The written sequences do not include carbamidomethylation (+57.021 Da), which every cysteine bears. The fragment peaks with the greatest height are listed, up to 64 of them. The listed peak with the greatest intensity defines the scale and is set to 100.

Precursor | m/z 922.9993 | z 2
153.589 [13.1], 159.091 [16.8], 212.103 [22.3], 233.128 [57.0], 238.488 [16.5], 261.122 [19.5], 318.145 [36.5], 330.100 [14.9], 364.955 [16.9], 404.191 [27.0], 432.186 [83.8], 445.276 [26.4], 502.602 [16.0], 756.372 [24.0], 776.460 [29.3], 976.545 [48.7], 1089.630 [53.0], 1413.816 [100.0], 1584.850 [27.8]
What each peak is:
445.276 → y4
776.460 → y7 +FIA
976.545 → y9 +AE
1089.630 → y10 +L
1413.816 → y13 +PNI
1584.850 → y15 +GN
261.122 → b2 +PY
318.145 → b3 +G
432.186 → b4 +N
756.372 → b7 +PNI
233.128 → a2
404.191 → a4
212.103 → int(NP)
Match: PYGNPNILAEFIAGQLK (0.90)
PTMs: none
Formula: C86H133N21O24
Monoisotopic mass: 1843.9832 Da
Backbone bonds with an ion: 7 of 16
Source protein: Small ribosomal subunit protein uS3c (rps3, Q3C1L6)
Residues: 120-136
Observed mass: 1843.984 Da
Order taken from the database: P1-Y2, P5-I7, A9-E10, F11-A13, G14-K17

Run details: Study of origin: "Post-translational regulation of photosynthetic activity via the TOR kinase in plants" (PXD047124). The sample material stems from Nicotiana benthamiana. The sample: material: leaf; treatment: biotin labelling; time: 30 min; extract: streptavidin enrichment of biotinylated proteins. The peptides come from proteins digested with trypsin. Spectra were recorded on Q Exactive using HCD fragmentation.